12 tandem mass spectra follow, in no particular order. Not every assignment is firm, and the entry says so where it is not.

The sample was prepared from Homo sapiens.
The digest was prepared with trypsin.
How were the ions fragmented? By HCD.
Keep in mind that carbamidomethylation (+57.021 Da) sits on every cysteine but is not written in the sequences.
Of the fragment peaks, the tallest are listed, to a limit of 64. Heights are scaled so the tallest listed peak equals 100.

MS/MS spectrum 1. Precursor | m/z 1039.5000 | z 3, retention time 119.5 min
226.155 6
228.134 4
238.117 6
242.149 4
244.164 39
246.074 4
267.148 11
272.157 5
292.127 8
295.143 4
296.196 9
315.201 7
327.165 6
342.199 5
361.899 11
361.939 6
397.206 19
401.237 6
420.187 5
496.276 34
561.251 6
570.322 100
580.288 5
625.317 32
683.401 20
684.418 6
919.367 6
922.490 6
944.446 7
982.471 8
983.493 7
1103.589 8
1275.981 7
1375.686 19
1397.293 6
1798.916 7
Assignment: VTISCSGSSSNIGNNYVSWYQQLPGTAPK picked at isotope +1
Confidence in the match: 0.60
Alternatives: anything else [0.40]
Precursor neutral mass: 3115.478 Da (M+1 peak)
Ion assignments:
570.322	y6
244.164	y2
683.401	y7
1375.686	y12
296.196	b3-H2O
292.127	internal-YQ
315.201	y3
327.165	internal-PGTA
401.237	b4
922.490	y9-NH3
226.155	y2-H2O
420.187	internal-YQQ
228.134	y5-H2O 2+
242.149	internal-QL

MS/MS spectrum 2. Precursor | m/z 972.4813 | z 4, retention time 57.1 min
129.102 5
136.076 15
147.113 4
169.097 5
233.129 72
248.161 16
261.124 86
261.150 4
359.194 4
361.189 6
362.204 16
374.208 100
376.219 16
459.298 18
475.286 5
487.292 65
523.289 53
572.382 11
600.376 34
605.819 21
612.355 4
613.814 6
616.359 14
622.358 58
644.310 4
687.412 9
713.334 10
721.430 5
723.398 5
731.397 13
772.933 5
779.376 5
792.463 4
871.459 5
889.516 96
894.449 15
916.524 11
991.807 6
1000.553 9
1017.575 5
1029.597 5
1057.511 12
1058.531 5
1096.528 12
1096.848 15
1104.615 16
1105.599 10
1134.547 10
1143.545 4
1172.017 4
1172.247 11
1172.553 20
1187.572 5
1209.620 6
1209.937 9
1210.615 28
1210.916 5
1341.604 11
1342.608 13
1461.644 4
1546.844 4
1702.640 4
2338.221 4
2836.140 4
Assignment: PYLLISTQIRMEVGPTM(ox)VGDEQSDPELMQHLGASK
Confidence in the match: 0.85
Alternatives: anything else [0.15]
Chemical formula: C167H272N44O56S3; Mass error: +0.3 ppm; Bonds covered: 16 of 34; Protein's organism: Homo sapiens; Precursor neutral mass: 3885.896 Da
Ion assignments:
374.208	b3
261.124	b2
233.129	a2
487.292	b4
600.376	b5
1210.615	y11
605.819	y11 2+
459.298	a4
362.204	y4
136.076	imm. Y
1342.608	y25-H2O 2+
1096.528	y30 3+
916.524	b8
572.382	a5
687.412	b6
1209.620	y33 3+
129.102	y1-H2O
871.459	y8
772.933	b13 2+
723.398	b12 2+
475.286	y5
1029.597	b9
612.355	y6
1143.545	y21 2+
1172.017	y22 2+
147.113	y1

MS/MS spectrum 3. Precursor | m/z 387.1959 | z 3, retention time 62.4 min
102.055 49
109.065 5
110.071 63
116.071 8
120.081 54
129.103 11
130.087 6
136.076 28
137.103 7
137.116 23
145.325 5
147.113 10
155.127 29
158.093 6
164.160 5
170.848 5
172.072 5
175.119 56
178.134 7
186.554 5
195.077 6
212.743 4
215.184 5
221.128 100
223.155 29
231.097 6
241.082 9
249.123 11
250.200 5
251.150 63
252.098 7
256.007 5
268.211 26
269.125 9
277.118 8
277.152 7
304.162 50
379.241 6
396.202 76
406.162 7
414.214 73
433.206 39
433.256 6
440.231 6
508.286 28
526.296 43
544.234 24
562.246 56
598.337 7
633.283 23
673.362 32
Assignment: HLYLAEEER
Confidence in the match: 0.99
Chemical formula: C51H78N14O17; Mass error: -0.9 ppm; Bonds covered: 7 of 8; Protein's organism: Homo sapiens; Precursor neutral mass: 1158.566 Da
Ion assignments:
396.202	b3-H2O
414.214	b3
251.150	b2
110.071	imm. H
562.246	y4
175.119	y1
304.162	y2
102.055	imm. E
433.206	y3
223.155	a2
136.076	imm. Y
544.234	y4-H2O
633.283	y5
598.337	b5
158.093	y1-NH3

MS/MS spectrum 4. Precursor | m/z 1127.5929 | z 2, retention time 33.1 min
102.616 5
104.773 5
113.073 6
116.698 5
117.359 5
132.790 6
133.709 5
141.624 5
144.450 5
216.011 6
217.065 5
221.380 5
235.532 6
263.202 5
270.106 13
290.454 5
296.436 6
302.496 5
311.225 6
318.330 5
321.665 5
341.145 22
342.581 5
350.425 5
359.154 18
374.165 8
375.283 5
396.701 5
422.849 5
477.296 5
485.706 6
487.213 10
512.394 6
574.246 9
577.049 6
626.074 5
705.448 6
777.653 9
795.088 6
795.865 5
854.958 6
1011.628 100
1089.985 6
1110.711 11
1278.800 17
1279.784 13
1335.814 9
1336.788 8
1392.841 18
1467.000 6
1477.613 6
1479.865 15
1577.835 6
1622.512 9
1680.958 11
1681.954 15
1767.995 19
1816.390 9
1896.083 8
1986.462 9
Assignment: (ac)-ASSAQSGGSSGGPAVPTVQRGIIK
Confidence in the match: 0.90
Chemical formula: C94H160N30O34; Mass error: -0.0 ppm; Bonds covered: 9 of 23; Protein's organism: Homo sapiens; Precursor neutral mass: 2253.171 Da
Ion assignments:
1011.628	y9
341.145	b4-H2O
1767.995	y19
1392.841	y14
359.154	b4
1278.800	y12
1681.954	y18 isotope
1479.865	y15
270.106	b3-H2O
1110.711	y10
1680.958	y18
487.213	b5
1335.814	y13
574.246	b6
374.165	internal-SSAQ

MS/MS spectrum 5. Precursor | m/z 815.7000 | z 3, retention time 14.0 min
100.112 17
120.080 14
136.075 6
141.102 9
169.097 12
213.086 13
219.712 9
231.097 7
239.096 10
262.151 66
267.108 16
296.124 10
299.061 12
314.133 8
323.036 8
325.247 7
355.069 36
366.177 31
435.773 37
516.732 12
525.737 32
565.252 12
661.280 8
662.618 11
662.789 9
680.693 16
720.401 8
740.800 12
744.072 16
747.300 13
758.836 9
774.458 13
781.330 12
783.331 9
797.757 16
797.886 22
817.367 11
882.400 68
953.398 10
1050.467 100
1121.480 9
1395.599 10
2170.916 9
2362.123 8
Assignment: EHVPSGQFPDTEAPATSETSN(deam)SR
Confidence in the match: 0.90
Chemical formula: C101H153N29O42; Mass error: +2.2 ppm; Bonds covered: 9 of 22; Protein's organism: Homo sapiens; Precursor neutral mass: 2444.078 Da
Ion assignments:
1050.467	y10
882.400	b8
262.151	y2
525.737	y10 2+
366.177	b3
267.108	b2
120.080	imm. F
213.086	internal-PD
565.252	y5
781.330	y7
516.732	y10-H2O 2+
169.097	internal-AP
1395.599	b13
953.398	y9
296.124	internal-PDT-H2O
662.789	b12 2+
141.102	internal-AP-CO
314.133	internal-PDT
231.097	internal-TE

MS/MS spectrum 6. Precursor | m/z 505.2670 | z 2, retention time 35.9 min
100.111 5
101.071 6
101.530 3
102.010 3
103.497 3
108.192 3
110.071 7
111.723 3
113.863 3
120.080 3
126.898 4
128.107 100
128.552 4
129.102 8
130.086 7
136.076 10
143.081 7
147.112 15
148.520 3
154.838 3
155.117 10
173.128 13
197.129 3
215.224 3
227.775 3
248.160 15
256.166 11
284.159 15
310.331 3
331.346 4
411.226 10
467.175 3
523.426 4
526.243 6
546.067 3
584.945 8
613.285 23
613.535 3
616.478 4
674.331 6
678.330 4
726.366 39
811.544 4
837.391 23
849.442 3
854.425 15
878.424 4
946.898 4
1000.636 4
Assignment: (ac)-IQLSDYTK
Confidence in the match: 0.99
Chemical formula: C45H72N10O16; Mass error: +6.6 ppm; Bonds covered: 7 of 7; Protein's organism: Homo sapiens; Precursor neutral mass: 1008.519 Da
Ion assignments:
128.107	a1
726.366	y6
613.285	y5
837.391	y7-NH3
284.159	b2
248.160	y2
147.112	y1
854.425	y7
256.166	a2
411.226	y3
136.076	imm. Y
129.102	y1-H2O
130.086	y1-NH3
101.071	imm. Q
526.243	y4
467.175	internal-SDYT

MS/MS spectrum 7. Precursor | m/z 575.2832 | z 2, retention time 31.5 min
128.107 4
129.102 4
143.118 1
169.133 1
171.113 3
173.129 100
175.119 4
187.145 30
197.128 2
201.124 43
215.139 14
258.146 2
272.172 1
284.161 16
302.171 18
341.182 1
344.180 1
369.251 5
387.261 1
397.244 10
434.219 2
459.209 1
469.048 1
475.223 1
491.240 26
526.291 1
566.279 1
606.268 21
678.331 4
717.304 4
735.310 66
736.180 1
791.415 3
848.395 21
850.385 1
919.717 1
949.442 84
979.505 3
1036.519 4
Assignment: TVTIEN(deam)GMQR
Confidence in the match: 0.99
Chemical formula: C46H80N14O18S; Mass error: +2.0 ppm; Bonds covered: 7 of 9; Protein's organism: Homo sapiens; Precursor neutral mass: 1148.552 Da
Ion assignments:
173.129	a2
949.442	y8
735.310	y6
201.124	b2
187.145	internal-TI-CO
491.240	y4
606.268	y5
848.395	y7
302.171	b3
284.161	b3-H2O
215.139	internal-TI
397.244	b4-H2O
175.119	y1
717.304	y6-H2O
434.219	y3
197.128	internal-TI-H2O
475.223	y8 2+
566.279	parent-H2O 2+
344.180	internal-TIE
459.209	internal-TIEN(deam)
526.291	b5-H2O

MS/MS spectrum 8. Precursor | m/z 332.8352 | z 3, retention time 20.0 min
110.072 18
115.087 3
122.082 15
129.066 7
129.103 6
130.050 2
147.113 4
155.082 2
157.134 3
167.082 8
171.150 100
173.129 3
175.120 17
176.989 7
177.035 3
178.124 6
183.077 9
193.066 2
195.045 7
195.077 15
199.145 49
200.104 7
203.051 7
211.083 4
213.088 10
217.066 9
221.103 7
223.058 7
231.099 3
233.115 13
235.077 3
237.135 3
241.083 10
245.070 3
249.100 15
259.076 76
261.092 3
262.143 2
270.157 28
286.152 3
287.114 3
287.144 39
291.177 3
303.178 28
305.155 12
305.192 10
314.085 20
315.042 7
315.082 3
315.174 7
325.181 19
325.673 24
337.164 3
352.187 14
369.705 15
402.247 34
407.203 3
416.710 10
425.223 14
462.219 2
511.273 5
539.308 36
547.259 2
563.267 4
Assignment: EEAQHVQR
Confidence in the match: 0.99
Chemical formula: C40H65N15O15; Mass error: +5.3 ppm; Bonds covered: 5 of 7; Protein's organism: Homo sapiens; Precursor neutral mass: 995.484 Da
Ion assignments:
539.308	y4
402.247	y3
303.178	y2
270.157	y4 2+
325.673	y5-NH3 2+
110.072	imm. H
175.120	y1
369.705	y6 2+
425.223	y7-H2O 2+
241.083	b2-H2O
286.152	y2-NH3
337.164	internal-AQH
231.099	a2

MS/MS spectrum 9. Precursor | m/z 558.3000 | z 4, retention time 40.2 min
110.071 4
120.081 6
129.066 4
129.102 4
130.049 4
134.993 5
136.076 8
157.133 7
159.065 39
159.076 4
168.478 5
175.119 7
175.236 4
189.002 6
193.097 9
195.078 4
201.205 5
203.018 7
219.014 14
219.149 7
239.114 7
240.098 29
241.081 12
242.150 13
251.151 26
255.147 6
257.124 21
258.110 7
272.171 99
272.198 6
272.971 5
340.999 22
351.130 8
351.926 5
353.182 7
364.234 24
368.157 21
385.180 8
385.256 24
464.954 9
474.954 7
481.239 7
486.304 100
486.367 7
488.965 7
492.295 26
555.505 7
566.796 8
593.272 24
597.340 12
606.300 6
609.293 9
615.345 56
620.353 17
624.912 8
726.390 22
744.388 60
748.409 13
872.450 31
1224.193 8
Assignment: IHLQQQQQQLLQEETLPR
Confidence in the match: 0.90
Chemical formula: C96H160N30O31; Mass error: -7.0 ppm; Bonds covered: 13 of 17; Protein's organism: Homo sapiens; Precursor neutral mass: 2229.171 Da
Ion assignments:
486.304	y4
272.171	y2
744.388	y6
615.345	y5
872.450	y7
240.098	internal-QE-H2O
492.295	b4
251.151	b2
364.234	b3
385.256	y3
257.124	internal-QQ
620.353	b5
748.409	b6
242.150	internal-LQ
597.340	y5-H2O
566.796	b9 2+
385.180	internal-QQQ
175.119	y1
258.110	internal-QE
255.147	y2-NH3
110.071	imm. H

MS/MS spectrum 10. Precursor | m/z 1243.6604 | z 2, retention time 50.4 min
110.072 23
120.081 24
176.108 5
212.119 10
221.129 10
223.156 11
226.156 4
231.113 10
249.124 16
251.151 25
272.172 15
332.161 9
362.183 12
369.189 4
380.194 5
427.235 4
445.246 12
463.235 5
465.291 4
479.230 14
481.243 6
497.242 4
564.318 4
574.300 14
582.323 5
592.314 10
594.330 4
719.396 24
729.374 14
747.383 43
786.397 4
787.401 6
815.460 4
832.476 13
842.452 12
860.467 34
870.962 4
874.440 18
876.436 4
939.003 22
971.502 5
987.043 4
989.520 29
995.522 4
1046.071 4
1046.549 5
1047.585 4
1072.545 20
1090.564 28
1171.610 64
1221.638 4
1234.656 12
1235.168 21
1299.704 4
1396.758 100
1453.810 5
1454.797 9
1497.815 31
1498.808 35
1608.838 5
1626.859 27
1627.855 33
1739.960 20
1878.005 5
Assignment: FTFTLHLETPKPSISSSNLNPR
Confidence in the match: 0.99
Chemical formula: C112H176N30O34; Mass error: +3.9 ppm; Bonds covered: 13 of 21; Precursor neutral mass: 2485.306 Da
Ion assignments:
1396.758	y13
1171.610	y11
747.383	b6
1498.808	y14 isotope
860.467	b7
1627.855	y15 isotope
1497.815	y14
989.520	b8
1090.564	b9
1626.859	y15
251.151	internal-LH
120.081	imm. F
110.072	imm. H
939.003	y17 2+
1235.168	parent-H2O 2+ isotope
1072.545	b9-H2O
1739.960	y16
874.440	y8
249.124	b2
272.172	y2
729.374	b6-H2O
479.230	b4-H2O
832.476	a7
1234.656	parent-H2O 2+
362.183	internal-HLE-H2O
842.452	b7-H2O
223.156	internal-LH-CO
231.113	b2-H2O
221.129	a2
592.314	b5-H2O
787.401	y7
481.243	internal-HLET
971.502	b8-H2O
380.194	internal-HLE
1608.838	y15-H2O
369.189	y3-NH3
1299.704	y12
1046.071	y19 2+
226.156	internal-PK
497.242	b4
987.043	y18-NH3 2+

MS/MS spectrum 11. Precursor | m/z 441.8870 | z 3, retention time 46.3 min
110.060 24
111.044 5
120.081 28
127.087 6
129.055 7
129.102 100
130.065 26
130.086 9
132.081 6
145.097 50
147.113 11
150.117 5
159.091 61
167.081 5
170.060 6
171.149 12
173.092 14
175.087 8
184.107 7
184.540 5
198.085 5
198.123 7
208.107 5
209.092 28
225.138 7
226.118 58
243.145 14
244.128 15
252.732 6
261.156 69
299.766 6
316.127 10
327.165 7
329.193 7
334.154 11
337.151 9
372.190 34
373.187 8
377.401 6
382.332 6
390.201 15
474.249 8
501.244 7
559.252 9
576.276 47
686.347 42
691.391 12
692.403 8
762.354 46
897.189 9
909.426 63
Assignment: ATNKFWWENK
Confidence in the match: 0.99
Chemical formula: C63H86N16O16; Mass error: -1.2 ppm; Bonds covered: 7 of 9; Protein's organism: Homo sapiens; Precursor neutral mass: 1322.639 Da
Ion assignments:
129.102	y1-H2O
261.156	y2
909.426	y6
159.091	imm. W
145.097	a2
576.276	y4
762.354	y5
372.190	y3-H2O
120.081	imm. F
390.201	y3
244.128	y2-NH3
243.145	y2-H2O
173.092	b2
147.113	y1
334.154	internal-FW
316.127	internal-WE
559.252	y4-NH3
130.086	y1-NH3

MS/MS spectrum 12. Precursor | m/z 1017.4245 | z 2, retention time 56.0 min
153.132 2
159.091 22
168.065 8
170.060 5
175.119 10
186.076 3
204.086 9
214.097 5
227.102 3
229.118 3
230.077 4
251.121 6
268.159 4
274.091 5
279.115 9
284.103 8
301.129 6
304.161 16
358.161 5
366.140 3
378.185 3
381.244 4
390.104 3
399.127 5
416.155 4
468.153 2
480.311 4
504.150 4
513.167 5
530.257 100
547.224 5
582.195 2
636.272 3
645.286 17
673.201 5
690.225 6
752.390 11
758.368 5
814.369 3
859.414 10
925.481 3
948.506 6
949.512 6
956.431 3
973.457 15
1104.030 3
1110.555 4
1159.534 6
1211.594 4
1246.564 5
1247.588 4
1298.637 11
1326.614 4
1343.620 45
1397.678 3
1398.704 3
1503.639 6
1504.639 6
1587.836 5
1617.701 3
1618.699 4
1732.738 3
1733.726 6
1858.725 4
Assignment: WNDNCPSWNTIDPEER picked at isotope +1
Confidence in the match: 0.90
Chemical formula: C86H121N25O31S; Bonds covered: 13 of 15; Protein's organism: Homo sapiens; Precursor neutral mass: 2032.834 Da (M+1 peak)
Ion assignments:
530.257	y4
1343.620	y11
159.091	imm. W
645.286	y5
304.161	y2
973.457	y8
175.119	y1
859.414	y7
284.103	b2-NH3
301.129	b2
690.225	b5
1504.639	y12 isotope
1503.639	y12
1159.534	y9
1246.564	y10
513.167	b4-NH3
758.368	y6
399.127	b3-NH3
673.201	b5-NH3
1326.614	y11-NH3
504.150	internal-NDNC
1858.725	b15
1618.699	y13 isotope
416.155	b3
230.077	internal-ND
1732.738	y14
390.104	internal-DNC
229.118	internal-ID
1617.701	y13
227.102	internal-PE
956.431	y8-NH3